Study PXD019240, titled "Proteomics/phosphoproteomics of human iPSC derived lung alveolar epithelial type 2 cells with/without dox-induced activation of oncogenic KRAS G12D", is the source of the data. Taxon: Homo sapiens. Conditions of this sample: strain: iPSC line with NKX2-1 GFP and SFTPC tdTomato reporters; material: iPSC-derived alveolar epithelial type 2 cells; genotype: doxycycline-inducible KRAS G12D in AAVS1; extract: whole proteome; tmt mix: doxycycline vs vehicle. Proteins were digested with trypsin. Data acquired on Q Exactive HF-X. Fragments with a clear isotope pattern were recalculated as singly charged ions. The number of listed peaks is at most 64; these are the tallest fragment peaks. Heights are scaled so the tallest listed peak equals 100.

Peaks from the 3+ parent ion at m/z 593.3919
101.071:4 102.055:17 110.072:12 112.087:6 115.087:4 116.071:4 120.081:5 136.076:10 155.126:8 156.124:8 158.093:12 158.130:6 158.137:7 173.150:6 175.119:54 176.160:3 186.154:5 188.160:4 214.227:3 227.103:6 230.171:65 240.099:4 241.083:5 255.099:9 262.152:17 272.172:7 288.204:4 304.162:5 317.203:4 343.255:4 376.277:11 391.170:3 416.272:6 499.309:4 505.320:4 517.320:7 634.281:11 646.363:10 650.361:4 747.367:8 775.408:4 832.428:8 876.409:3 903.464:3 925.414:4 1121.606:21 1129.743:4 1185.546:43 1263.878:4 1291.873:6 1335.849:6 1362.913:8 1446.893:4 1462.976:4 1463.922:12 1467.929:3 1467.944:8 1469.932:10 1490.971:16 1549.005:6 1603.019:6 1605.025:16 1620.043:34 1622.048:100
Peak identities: 101.071 imm(Q); 112.087 imm(R-NH3); 136.076 imm(Y); 158.093 y(1)-NH3; 175.119 y(1); 230.171 cleaved tag; 288.204 y(2); 343.255 b(1); 650.361 y(5); 1263.878 a(5); 1291.873 b(5); 1362.913 b(6); 1462.976 a(7); 1490.971 b(7)
Interpretation: [TMT6plex]-LK[TMT6plex]K[TMT6plex]AYAQIR
Conf.: 0.99
Calculated monoisotopic mass: 1777.1547 Da
Explained intensity: 28%
Backbone bonds with an ion: 6 of 8
Organism: Homo sapiens
Precursor neutral mass: 1777.154 Da
Order taken from the database: K2-A4